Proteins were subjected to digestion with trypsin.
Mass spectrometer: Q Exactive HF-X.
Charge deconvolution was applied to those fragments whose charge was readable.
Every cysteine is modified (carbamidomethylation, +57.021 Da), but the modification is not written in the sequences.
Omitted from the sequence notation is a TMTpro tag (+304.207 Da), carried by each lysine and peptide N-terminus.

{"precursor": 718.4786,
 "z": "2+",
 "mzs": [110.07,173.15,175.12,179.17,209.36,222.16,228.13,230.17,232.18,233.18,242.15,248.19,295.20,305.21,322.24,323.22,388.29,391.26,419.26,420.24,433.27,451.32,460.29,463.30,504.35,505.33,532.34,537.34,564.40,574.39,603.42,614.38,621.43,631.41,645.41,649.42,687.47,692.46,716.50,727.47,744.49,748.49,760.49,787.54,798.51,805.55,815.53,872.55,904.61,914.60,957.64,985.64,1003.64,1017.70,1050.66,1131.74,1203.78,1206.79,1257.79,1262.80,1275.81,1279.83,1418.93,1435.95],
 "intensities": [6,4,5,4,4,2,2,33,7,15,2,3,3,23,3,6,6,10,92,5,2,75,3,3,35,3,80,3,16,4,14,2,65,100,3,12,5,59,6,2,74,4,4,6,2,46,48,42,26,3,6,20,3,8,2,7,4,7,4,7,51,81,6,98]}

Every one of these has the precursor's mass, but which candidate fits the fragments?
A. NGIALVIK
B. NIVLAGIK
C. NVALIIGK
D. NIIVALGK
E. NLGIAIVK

B. The counts of b and y ions that match are 6 for A, 14 for B, 6 for C, 11 for D and 6 for E.

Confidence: almost certain
Marked peaks: [(631.41, "b3"), (1435.95, "precursor"), (419.26, "b1"), (532.34, "b2"), (451.32, "y1"), (744.49, "b4"), (621.43, "y3"), (692.46, "y4"), (815.53, "b5"), (805.55, "y5"), (872.55, "b6"), (504.35, "a2"), (904.61, "y6"), (305.21, "tag ion"), (985.64, "b7"), (564.40, "y2"), (603.42, "a3"), (391.26, "a1"), (1017.70, "y7"), (716.50, "a4"), (787.54, "a5"), (957.64, "a7"), (242.15, "internal LAG"), (798.51, "b5-NH3"), (614.38, "b3-NH3"), (727.47, "b4-NH3")]